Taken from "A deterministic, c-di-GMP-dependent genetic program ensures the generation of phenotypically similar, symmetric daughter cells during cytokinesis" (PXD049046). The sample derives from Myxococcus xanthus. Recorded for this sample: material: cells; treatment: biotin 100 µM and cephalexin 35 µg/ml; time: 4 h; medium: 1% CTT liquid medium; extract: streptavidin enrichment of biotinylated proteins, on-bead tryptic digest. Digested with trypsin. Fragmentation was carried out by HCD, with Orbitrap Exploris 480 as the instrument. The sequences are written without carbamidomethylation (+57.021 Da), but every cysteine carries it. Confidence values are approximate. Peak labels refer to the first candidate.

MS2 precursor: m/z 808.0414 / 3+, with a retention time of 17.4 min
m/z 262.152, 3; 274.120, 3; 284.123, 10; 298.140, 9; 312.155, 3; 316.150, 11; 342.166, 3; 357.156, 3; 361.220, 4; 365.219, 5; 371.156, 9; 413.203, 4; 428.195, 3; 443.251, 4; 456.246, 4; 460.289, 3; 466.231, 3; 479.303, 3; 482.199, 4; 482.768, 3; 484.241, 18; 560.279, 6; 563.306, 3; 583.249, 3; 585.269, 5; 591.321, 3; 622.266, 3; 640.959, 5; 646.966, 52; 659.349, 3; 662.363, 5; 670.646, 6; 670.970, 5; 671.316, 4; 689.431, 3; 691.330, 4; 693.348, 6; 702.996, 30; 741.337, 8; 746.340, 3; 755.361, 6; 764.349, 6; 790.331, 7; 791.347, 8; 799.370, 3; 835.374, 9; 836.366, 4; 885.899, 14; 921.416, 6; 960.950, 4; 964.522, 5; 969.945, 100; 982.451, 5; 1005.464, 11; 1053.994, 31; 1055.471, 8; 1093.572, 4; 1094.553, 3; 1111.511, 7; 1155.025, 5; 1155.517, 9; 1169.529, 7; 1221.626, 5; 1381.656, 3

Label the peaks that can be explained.
262.15 y2 +SR
361.22 y3 +V
460.29 y4 +V
689.43 y6 +TK
964.52 y9 +GSM
482.77 y9 2+
1093.57 y10 +E
1221.63 y12 +GA
1381.66 y13 +C
691.33 y13 2+
755.36 y15 2+ +GA
835.37 y16 2+ +C
885.90 y17 2+ +T
921.42 y18 2+ +A
969.95 y19 2+ +P
1005.46 y20 2+ +A
1053.99 y21 2+ +P
703.00 y21 3+
1111.51 y22 2+ +D
741.34 y22 3+
1155.03 y23 2+ +S
316.15 b3 +ISD
413.20 b4 +P
484.24 b5 +A
960.95 y19-H2O 2+
298.14 b3-H2O
466.23 b5-H2O
456.25 a5
284.12 internal DPA
371.16 internal SDPA
1155.52 y23 2+ 13C

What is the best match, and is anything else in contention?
{"ISDPAPATCGACGAEGSMTKVVSR": 0.99}